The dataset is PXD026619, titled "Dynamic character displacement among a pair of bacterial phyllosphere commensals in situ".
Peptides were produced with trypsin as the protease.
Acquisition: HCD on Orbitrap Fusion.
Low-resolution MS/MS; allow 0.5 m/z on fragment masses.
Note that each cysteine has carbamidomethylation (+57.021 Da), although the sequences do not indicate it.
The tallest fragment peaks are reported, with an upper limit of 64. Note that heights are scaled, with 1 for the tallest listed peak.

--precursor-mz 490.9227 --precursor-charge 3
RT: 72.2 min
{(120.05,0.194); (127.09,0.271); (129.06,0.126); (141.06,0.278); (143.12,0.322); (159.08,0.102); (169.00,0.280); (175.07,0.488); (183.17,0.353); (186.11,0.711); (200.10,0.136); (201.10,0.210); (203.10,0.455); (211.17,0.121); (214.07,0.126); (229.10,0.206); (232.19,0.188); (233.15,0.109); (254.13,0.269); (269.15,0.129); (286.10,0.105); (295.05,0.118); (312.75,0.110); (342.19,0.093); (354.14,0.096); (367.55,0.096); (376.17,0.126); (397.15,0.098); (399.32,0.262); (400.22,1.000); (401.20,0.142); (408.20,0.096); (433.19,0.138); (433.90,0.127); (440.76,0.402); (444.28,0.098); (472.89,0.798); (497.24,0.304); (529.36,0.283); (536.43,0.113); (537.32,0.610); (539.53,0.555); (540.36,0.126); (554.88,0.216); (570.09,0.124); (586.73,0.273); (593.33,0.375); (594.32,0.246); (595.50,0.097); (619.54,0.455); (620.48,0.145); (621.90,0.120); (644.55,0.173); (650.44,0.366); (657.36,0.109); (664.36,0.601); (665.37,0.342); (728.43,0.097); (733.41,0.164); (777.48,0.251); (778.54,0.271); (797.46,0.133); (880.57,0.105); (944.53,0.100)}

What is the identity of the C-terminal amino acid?
The residue is arginine (R).

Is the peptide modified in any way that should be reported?
Yes, modified as follows: oxidation on M7.

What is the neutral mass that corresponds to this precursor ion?
1469.746 Da, obtained as 3 × (m/z − 1.00728).

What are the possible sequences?
ANIDIFM[Oxidation]LHPAGR
Conf.: confident

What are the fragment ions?
175.07: y1, 232.19: y2, 400.22: y4, 537.32: y5, 269.15: y5^2, 650.44: y6, 797.46: y7, 399.32: y7^2, 944.53: y8, 472.89: y8^2, 529.36: y9^2, 586.73: y10^2, 186.11: b2, 536.43: b9^2, 397.15: b4-NH3, 120.05: F immonium, 401.20: y4+i

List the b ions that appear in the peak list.
b2 and b9.

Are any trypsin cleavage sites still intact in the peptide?
The peptide contains none.

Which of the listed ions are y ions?
y1, y2, y4, y5, y6, y7, y8, y9 and y10.